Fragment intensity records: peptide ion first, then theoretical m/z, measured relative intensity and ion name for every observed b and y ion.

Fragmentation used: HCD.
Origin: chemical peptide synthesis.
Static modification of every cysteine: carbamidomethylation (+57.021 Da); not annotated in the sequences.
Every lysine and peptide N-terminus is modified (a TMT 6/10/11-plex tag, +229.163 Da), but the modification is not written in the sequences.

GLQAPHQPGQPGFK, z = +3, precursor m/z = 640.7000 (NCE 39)
287.19[59] <b1>, 339.21[59] <y4^2+>, 376.28[282] <y1>, 400.28[106] <b2>, 403.24[400] <y5^2+>, 417.25[365] <b6^2+>, 481.27[294] <b7^2+>, 523.34[94] <y2>, 528.33[482] <b3>, 544.31[59] <y8^2+>
558.31[47] <b9^2+>, 580.37[177] <y3>, 599.37[1000] <b4>, 622.34[24] <b10^2+>, 677.42[977] <y4>, 696.42[94] <b5>, 805.48[94] <y5>, 833.48[165] <b6>, 862.50[71] <y6>, 959.55[259] <y7>
961.54[71] <b7>

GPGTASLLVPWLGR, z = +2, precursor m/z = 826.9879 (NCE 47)
175.12[780] <y1>, 232.14[290] <y2>, 287.19[750] <b1>, 345.22[200] <y3>, 384.24[70] <b2>, 441.27[210] <b3>, 542.31[370] <b4>, 613.35[420] <b5>, 628.36[760] <y5>, 700.38[1000] <b6>
727.42[120] <y6>, 813.47[730] <b7>, 840.51[90] <y7>, 926.55[350] <b8>, 953.59[40] <y8>, 1025.62[70] <b9>, 1040.63[50] <y9>, 1111.66[30] <y10>, 1212.71[10] <y11>, 1269.73[30] <y12>
1366.78[40] <y13>

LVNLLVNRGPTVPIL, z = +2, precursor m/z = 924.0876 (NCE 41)
245.19[90] <y2>, 342.24[220] <y3>, 343.25[1000] <b1>, 441.31[40] <y4>, 442.32[390] <b2>, 556.37[570] <b3>, 576.38[120] <b8^2+>, 604.89[60] <b9^2+>, 669.45[570] <b4>, 703.43[40] <y13^2+>
703.94[270] <b11^2+>, 753.47[150] <b12^2+>, 782.53[460] <b5>, 802.00[30] <b13^2+>, 852.53[80] <y8>, 858.54[40] <b14^2+>, 881.60[250] <b6>, 966.57[60] <y9>, 995.65[90] <b7>, 1065.64[140] <y10>
1178.73[120] <y11>, 1291.81[60] <y12>, 1405.85[200] <y13>, 1406.87[150] <b11>, 1504.92[140] <y14>, 1505.94[160] <b12>

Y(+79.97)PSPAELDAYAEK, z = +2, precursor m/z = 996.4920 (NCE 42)
376.28[600] <y1>, 473.20[1000] <b1>, 505.32[280] <y2>, 570.25[70] <b2>, 576.36[310] <y3>, 657.28[100] <b3>, 739.42[140] <y4>, 810.46[220] <y5>, 825.37[70] <b5>, 925.48[80] <y6>
954.42[80] <b6>, 1038.57[50] <y7>, 1067.50[10] <b7>, 1167.61[20] <y8>, 1182.53[60] <b8>, 1238.65[10] <y9>, 1253.57[10] <b9>, 1335.70[30] <y10>, 1519.78[30] <y12>

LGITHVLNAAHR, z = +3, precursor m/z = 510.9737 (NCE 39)
175.12[770] <y1>, 312.18[40] <y2>, 343.25[80] <b1>, 376.24[410] <b5^2+>, 383.21[90] <y3>, 400.28[210] <b2>, 425.77[120] <b6^2+>, 454.25[210] <y4>, 459.26[40] <y8^2+>, 513.36[310] <b3>
539.33[40] <b8^2+>, 568.30[390] <y5>, 614.41[1000] <b4>, 681.38[770] <y6>, 751.47[150] <b5>, 780.45[310] <y7>, 917.51[40] <y8>

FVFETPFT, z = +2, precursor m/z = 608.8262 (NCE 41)
120.07[50] <y1>, 267.13[120] <y2>, 364.19[90] <y3>, 377.24[680] <b1>, 476.31[900] <b2>, 623.38[750] <b3>, 752.42[1000] <b4>, 853.47[250] <b5>

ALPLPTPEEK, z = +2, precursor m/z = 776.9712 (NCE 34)
301.21[510] <b1>, 376.28[130] <y1>, 414.29[1000] <b2>, 465.26[60] <y6^2+>, 505.32[90] <y2>, 511.34[70] <b3>, 521.80[10] <y7^2+>, 570.33[30] <y8^2+>, 624.43[310] <b4>, 626.87[60] <y9^2+>
634.36[10] <y3>, 731.41[320] <y4>, 822.53[70] <b6>, 832.46[30] <y5>, 929.51[400] <y6>, 1042.60[40] <y7>, 1048.62[10] <b8>, 1139.65[400] <y8>, 1177.67[20] <b9>, 1252.73[50] <y9>

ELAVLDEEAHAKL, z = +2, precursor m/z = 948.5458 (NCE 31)
132.10[40] <y1>, 359.21[390] <b1>, 472.30[360] <b2>, 489.36[310] <y2>, 543.33[620] <b3>, 560.40[390] <y3>, 627.85[70] <y9^2+>, 642.40[610] <b4>, 697.46[250] <y4>, 755.49[300] <b5>
768.49[260] <y5>, 769.44[100] <y12^2+>, 870.51[700] <b6>, 883.00[1000] <b12^2+>, 897.54[170] <y6>, 999.56[100] <b7>, 1026.58[390] <y7>, 1128.60[180] <b8>, 1141.61[290] <y8>, 1199.64[200] <b9>
1254.69[390] <y9>, 1336.69[120] <b10>, 1353.76[220] <y10>, 1407.73[110] <b11>, 1424.79[150] <y11>, 1537.88[80] <y12>

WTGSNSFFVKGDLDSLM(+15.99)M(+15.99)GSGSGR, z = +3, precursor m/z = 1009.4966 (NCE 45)
175.12[430] <y1>, 232.14[280] <y2>, 319.17[80] <y3>, 376.19[390] <y4>, 416.25[740] <b1>, 463.23[190] <y5>, 517.30[340] <b2>, 520.25[510] <y6>, 574.32[220] <b3>, 661.35[220] <b4>
775.39[470] <b5>, 806.95[50] <b10^2+>, 862.43[520] <b6>, 886.43[1000] <y15^2+>, 892.97[280] <b12^2+>, 1007.03[180] <b14^2+>, 1009.49[460] <b7>, 1050.54[80] <b15^2+>, 1156.56[360] <b8>, 1255.63[130] <b9>

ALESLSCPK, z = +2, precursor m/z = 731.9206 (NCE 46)
301.21[1000] <b1>, 376.28[230] <y1>, 414.29[420] <b2>, 473.33[560] <y2>, 543.33[640] <b3>, 630.37[500] <b4>, 633.36[70] <y3>, 720.39[60] <y4>, 743.45[110] <b5>, 830.48[70] <b6>
833.48[20] <y5>, 920.51[20] <y6>